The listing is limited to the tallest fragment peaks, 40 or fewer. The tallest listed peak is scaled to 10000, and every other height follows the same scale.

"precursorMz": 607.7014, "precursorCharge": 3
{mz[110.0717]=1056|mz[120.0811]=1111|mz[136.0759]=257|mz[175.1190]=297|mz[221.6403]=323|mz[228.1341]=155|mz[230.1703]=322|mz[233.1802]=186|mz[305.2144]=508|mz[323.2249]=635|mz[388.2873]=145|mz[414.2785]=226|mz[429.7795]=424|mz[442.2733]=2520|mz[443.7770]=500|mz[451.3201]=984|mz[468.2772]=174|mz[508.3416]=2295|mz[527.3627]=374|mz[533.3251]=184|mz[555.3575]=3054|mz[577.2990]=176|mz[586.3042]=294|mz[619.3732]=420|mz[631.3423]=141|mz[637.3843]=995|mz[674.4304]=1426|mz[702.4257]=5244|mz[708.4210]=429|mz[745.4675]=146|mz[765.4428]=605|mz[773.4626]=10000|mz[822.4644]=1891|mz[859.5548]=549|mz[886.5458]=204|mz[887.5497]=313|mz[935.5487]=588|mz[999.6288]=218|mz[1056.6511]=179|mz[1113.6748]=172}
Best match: (tmtpro)-HLFAILGGAEGK(tmtpro)
Posterior probability: 99%
Modifications: a TMTpro tag on the N-terminus and a TMTpro tag on K12
Formula: C72[13C]14H139N17[15N]4O21
Share of listed intensity explained: 90%
Bonds covered: 11 of 11
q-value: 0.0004
Protein match: EIF-2-alpha kinase activator GCN1 (GCN1, A0A9F2WDM8)
Position in protein: 360-371
Observed mass: 1820.082 Da
Stretches of unproven order: none
Assigned peaks: 451.3201 y1+ | 508.3416 y2+ | 637.3843 y3+ | 708.4210 y4+ | 765.4428 y5+ | 822.4644 y6+ | 935.5487 y7+ | 468.2772 y7++ | 442.2733 b1+ | 221.6403 b1++ | 555.3575 b2+ | 702.4257 b3+ | 773.4626 b4+ | 886.5458 b5+ | 443.7770 b5++ | 999.6288 b6+ | 1056.6511 b7+ | 1113.6748 b8+ | 619.3732 y3-H2O+ | 414.2785 a1+ | 527.3627 a2+ | 674.4304 a3+ | 745.4675 a4+ | 228.1341 internal-LGG | 110.0717 imm(H) | 120.0811 imm(F) | 305.2144 intact tag

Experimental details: The biological source of the sample is Python bivittatus. Sample details: material: heart ventricle tissue; mixed: pooled feeding timepoints (TMT multiplex). The proteins had been digested by trypsin. Acquisition was done on Q Exactive HF-X. Fragment peaks have been charge-reduced to 1+ wherever their charge could be determined.